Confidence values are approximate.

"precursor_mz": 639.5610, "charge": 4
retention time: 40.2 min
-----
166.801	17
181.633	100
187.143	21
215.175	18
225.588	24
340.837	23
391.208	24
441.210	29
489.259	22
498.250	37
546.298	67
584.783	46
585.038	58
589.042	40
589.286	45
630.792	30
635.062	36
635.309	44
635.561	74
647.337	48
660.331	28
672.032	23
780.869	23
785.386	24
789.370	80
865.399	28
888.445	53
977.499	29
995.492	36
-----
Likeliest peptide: TTHTLYDEISHYVPNHTGNSIR
Assignment confidence: tentative
Labelled peaks: b4 441.210, y9^2+ 498.250, y5 546.298, parent-18^4+ 635.062, parent-17^4+ 635.309, parent-17^4+ iso1 635.561, y6 647.337, b13^2+ 780.869, y9-18 977.499, y9 995.492

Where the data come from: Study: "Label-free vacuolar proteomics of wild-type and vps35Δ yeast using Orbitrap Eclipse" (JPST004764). The sample was sourced from Saccharomyces cerevisiae. The sample: strain: BY4741; material: isolated vacuoles; genotype: vps35 deletion; time: stationary phase. Peptides were generated by digestion with trypsin. Fragment spectra were generated by HCD and measured on Orbitrap Eclipse.